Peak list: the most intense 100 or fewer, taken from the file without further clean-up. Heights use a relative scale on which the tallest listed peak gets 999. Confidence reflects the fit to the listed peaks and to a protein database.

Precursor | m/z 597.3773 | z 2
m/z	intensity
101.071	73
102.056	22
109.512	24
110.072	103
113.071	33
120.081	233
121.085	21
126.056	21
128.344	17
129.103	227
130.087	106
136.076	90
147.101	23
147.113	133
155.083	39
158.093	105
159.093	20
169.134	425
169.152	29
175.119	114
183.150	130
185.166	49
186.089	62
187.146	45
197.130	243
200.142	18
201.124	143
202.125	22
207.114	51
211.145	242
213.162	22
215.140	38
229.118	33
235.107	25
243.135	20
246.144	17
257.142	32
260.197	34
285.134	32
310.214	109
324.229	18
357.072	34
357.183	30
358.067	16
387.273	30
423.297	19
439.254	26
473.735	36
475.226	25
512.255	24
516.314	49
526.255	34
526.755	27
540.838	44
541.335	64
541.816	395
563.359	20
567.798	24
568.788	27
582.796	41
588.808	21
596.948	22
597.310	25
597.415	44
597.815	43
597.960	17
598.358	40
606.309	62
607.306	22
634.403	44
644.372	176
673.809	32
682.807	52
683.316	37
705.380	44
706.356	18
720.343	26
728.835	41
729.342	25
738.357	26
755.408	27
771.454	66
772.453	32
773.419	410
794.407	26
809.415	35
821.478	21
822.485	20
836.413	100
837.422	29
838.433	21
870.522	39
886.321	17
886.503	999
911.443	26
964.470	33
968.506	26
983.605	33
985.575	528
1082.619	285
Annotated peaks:
ion	m/z
y(1)	147.11
y(2)	260.20
y(5)	563.36
y(7)	771.45
y(8)	870.52
y(9)	983.61
y(10)(2+)	540.84
b(2)	211.15
b(3)	324.23
b(4)	423.30
y(1)-H2O	129.10
y(1)-NH3	130.09
a(2)	183.15
imm. H	110.07
imm. F	120.08
imm. F iso1	121.09
y(7) iso1	772.45
Putative IDs: {"LPLVHAFGVLK": "probable, 90%"}
Error: +5.7 ppm
Backbone bonds with an ion: 7 of 10
Protein match: Fumarate hydratase, mitochondrial (FUM1, P08417)
Residues: 68-78
Protein's organism: Saccharomyces cerevisiae
Precursor neutral mass: 1192.740 Da
Specificity: one end was not made by the enzyme

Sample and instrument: In terms of species, the sample is from Saccharomyces cerevisiae. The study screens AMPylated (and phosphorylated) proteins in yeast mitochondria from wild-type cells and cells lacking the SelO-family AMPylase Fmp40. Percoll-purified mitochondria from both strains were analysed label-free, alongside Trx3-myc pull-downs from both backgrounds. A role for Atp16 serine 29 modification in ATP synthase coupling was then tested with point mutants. Sample details: material: mitochondria; genotype: wild type; method: Orbitrap Exploris 480, DDA positive mode. Protease for the digest: trypsin. Ion dissociation was performed by HCD.